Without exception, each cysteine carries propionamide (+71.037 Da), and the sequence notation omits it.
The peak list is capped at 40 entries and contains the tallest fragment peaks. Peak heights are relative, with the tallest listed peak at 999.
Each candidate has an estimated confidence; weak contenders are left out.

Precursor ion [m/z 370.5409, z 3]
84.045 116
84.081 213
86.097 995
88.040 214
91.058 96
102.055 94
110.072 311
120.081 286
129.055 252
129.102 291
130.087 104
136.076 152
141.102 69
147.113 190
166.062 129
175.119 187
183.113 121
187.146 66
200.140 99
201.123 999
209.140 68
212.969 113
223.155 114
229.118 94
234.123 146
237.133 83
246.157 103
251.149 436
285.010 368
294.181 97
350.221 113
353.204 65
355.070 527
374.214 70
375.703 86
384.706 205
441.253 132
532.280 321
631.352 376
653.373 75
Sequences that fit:
1. DLLHVGTQAR | 99%
Mods: none | Elemental formula: C47H80N16O15 | Share of listed intensity explained: 59% | Cleavages seen: 7 of 9 | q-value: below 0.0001
Annotated peaks:
175.12: y1
246.16: y2
374.21: y3
532.28: y5
631.35: y6
384.71: y7^2+
441.25: y8^2+
229.12: b2
375.70: y7-H2O^2+
88.04: a1
201.12: a2
209.14: HV-CO internal
223.16: LH-CO internal
237.13: HV internal
251.15: LH internal
350.22: LHV internal
84.05: immonium Q-NH3
86.10: immonium L/I
110.07: immonium H

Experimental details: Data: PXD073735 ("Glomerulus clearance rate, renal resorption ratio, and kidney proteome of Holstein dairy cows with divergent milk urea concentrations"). Organism of origin: Bos taurus. Conditions of this sample: strain: German Holstein; material: kidney cortex and medulla; medium: total mixed ration, 15% crude protein. Proteins were proteolysed with trypsin. Spectra from Q Exactive HF.